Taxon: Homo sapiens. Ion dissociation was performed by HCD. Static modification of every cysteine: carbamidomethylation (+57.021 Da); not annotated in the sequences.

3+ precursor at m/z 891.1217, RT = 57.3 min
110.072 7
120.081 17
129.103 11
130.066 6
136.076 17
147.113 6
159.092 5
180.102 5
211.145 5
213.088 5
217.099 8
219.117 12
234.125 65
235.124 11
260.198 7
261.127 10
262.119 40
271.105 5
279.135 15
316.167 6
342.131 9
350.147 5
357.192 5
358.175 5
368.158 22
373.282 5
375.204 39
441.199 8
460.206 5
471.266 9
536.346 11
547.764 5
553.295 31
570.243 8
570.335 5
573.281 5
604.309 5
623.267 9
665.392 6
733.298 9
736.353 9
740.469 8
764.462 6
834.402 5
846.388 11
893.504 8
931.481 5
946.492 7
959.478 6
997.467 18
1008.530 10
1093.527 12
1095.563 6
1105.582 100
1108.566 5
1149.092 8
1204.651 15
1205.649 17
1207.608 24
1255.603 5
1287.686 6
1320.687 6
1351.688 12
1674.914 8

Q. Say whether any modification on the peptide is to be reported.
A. Yes: oxidation on M12.

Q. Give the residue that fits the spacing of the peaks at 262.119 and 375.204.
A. Peak-to-peak difference 113.085; matches leucine or isoleucine (L/I), residue mass 113.084.

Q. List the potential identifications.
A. NFLSEDKYPLIM(+15.99)VPDEVEYLLK
ID confidence: 0.99
Could also be: none found

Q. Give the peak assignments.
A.
F immonium 120.081
y1-H2O 129.103
Y immonium 136.076
y1 147.113
int PL 211.145
int PD 213.088
a2 234.125
y2 260.198
int YP 261.127
b2 262.119
int PDE 342.131
b3-H2O 357.192
b3-NH3 358.175
y3 373.282
b3 375.204
int VPDE 441.199
int SEDK 460.206
int PLIM(+15.99) 471.266
y4 536.346
b9^2 547.764
y9^2 553.295
int PDEVE 570.243
int PLIM(+15.99)V 570.335
b10^2 604.309
y5 665.392
y6 764.462
b7 834.402
y7 893.504
b8 997.467
y8 1008.530
y9 1105.582
y19^2 1149.092
y10 1204.651
y10 iso1 1205.649
b10 1207.608
y11-CH4SO 1287.686
b11 1320.687
y11 1351.688
y14 1674.914

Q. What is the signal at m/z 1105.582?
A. The peak at m/z 1105.582 comes from y9, that is, the last 9 residues (PDEVEYLLK), charge 1+.

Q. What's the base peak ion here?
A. Ion: y9. m/z: 1105.582. Corresponds to the last 9 residues (PDEVEYLLK), charge 1+.

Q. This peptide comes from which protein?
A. Differentially expressed in FDCP 6 homolog (DEF6, Q9H4E7), residues 126 to 147.

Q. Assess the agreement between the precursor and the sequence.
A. The error is -2.6 ppm, given a calculated m/z of 891.1240.